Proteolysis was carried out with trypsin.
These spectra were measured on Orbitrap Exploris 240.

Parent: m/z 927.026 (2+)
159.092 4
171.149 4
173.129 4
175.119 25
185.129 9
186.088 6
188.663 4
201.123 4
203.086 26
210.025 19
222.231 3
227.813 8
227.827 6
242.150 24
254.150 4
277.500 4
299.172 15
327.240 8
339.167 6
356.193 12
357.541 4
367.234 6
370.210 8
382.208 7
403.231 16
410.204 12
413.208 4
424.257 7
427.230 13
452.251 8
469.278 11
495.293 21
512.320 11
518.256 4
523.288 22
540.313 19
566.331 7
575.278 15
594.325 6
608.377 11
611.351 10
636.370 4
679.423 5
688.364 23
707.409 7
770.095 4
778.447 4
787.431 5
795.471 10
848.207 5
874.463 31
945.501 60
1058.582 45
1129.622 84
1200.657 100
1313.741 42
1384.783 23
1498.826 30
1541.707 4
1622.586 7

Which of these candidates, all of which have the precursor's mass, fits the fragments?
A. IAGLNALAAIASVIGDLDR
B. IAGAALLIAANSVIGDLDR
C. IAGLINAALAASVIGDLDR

Final answer: A, IAGLNALAAIASVIGDLDR. Matched b and y ions by option: 19 for A, 9 for B and 13 for C.

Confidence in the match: very strong
Assigned peaks: 175.119 = y1, 403.231 = y3, 518.256 = y4, 575.278 = y5, 688.364 = y6, 787.431 = y7, 874.463 = y8, 945.501 = y9, 1058.582 = y10, 1129.622 = y11, 1200.657 = y12, 1313.741 = y13, 1384.783 = y14, 1498.826 = y15, 185.129 = b2, 242.150 = b3, 469.278 = b5, 540.313 = b6, 795.471 = b9, 452.251 = b5-NH3, 523.288 = b6-NH3, 636.370 = b7-NH3, 707.409 = b8-NH3, 778.447 = b9-NH3, 512.320 = a6, 186.088 = NA internal, 299.172 = LNA internal, 356.193 = AGLN internal, 370.210 = NALA internal